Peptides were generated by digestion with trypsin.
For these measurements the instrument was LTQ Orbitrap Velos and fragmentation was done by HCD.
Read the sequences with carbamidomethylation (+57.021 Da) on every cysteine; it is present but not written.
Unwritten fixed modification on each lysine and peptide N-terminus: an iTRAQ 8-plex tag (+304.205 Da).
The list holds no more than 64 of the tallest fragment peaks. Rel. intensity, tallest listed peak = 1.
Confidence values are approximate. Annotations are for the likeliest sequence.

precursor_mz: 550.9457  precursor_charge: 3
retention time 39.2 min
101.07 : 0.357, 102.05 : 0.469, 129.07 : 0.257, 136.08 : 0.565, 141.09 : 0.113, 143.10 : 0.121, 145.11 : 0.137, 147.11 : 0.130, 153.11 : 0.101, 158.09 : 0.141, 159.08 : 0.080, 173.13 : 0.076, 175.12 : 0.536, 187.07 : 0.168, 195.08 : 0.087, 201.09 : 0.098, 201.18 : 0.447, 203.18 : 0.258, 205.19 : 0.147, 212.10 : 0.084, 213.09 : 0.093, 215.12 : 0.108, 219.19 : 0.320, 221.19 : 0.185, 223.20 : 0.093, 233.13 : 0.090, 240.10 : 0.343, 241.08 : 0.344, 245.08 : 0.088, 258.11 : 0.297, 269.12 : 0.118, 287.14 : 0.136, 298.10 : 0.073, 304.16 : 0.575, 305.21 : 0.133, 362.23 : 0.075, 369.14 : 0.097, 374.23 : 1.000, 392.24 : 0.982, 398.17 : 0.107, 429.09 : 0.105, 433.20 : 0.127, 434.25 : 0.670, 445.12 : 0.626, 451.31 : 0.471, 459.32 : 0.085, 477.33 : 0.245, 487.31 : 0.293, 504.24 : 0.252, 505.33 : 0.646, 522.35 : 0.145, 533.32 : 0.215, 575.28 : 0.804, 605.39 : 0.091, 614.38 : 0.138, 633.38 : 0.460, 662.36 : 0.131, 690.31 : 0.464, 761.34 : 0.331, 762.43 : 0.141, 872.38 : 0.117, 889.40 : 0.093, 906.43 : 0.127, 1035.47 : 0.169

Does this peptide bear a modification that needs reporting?
No, nothing to report.

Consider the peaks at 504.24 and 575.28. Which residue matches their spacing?
The peaks are 71.04 apart, matching alanine (A) with residue mass 71.04.

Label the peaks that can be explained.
[(175.12, "y1"), (304.16, "y2"), (433.20, "y3"), (504.24, "y4"), (575.28, "y5"), (690.31, "y6"), (761.34, "y7"), (889.40, "y8"), (392.24, "b1"), (505.33, "b2"), (633.38, "b3"), (762.43, "b4"), (158.09, "y1-NH3"), (287.14, "y2-NH3"), (872.38, "y8-NH3"), (487.31, "b2-H2O"), (477.33, "a2"), (605.39, "a3"), (258.11, "int(ADA)"), (101.07, "imm(Q)"), (102.05, "imm(E)"), (305.21, "whole tag")]

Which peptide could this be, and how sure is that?
SLQEQADAAEER, probability 0.99

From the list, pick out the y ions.
y1, y2, y3, y4, y5, y6, y7 and y8.